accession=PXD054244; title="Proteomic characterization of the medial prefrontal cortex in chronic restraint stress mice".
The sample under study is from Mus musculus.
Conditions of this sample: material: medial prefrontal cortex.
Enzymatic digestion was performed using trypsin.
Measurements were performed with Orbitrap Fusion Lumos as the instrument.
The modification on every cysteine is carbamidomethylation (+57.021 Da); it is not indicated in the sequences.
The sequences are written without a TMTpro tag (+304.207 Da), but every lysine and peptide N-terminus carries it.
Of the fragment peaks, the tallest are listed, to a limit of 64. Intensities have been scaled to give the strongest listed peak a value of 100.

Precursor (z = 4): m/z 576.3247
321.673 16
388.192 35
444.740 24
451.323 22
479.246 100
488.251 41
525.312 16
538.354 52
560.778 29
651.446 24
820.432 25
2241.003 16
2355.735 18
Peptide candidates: {"HSMDLSYALETVLSK": "90%"}
Modifications: only the fixed ones | Chemical formula: C90[13C]14H170N20[15N]4O31S | Theoretical neutral mass: 2301.2536 Da | Intensity explained: 82% | Organism: Mus musculus
Assignments: 479.246 b6-H2O 2+ | 538.354 y2 | 488.251 b6 2+ | 388.192 b4 2+ | 560.778 b7-H2O 2+ | 444.740 b5 2+ | 651.446 y3 | 451.323 y1 | 321.673 b3-H2O 2+